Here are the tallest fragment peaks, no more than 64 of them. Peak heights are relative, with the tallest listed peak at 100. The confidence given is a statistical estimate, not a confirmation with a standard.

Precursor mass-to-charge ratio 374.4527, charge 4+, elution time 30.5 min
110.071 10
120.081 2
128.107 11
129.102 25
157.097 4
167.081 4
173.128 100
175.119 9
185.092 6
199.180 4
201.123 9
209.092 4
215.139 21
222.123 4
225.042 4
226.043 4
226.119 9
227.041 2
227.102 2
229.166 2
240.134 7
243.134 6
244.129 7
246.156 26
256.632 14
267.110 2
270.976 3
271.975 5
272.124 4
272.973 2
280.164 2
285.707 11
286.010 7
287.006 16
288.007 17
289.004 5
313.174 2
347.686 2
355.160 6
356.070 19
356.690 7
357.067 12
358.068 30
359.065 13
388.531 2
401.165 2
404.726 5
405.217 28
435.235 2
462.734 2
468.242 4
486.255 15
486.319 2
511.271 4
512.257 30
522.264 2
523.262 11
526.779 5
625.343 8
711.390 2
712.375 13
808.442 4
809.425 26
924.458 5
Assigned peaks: 110.071 is imm. H | 157.097 is internal-PS-CO | 167.081 is internal-PS-H2O | 173.128 is a2 | 175.119 is y1 | 185.092 is internal-PS | 201.123 is b2 | 215.139 is internal-LE-CO | 243.134 is internal-LE | 244.129 is internal-KD | 246.156 is y2 | 256.632 is y4++ | 267.110 is internal-HQ[Deamidated] | 313.174 is y5++ | 347.686 is y6-H2O++ | 356.690 is y6++ | 405.217 is y7++ | 435.235 is internal-PSIH | 462.734 is y8++ | 486.255 is internal-LEKD | 512.257 is y4 | 526.779 is y9++ | 625.343 is y5 | 712.375 is y6 | 809.425 is y7 | 924.458 is y8
Match: SILEKDPSIHQ[Deamidated]AR
P(correct): 0.99
Lower-ranked matches: none in contention
Formula: C64H107N19O22
Calculated mass: 1493.7838 Da
Precursor mass error: -1.4 ppm
Intensity explained: 58%
Backbone bonds with an ion: 9 of 12
Source protein: Tetratricopeptide repeat protein 1 (TTC1, Q99614)
Measured neutral mass: 1493.782 Da

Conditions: Sample: Homo sapiens. Proteins were cut into peptides with trypsin. Fragmentation used: HCD.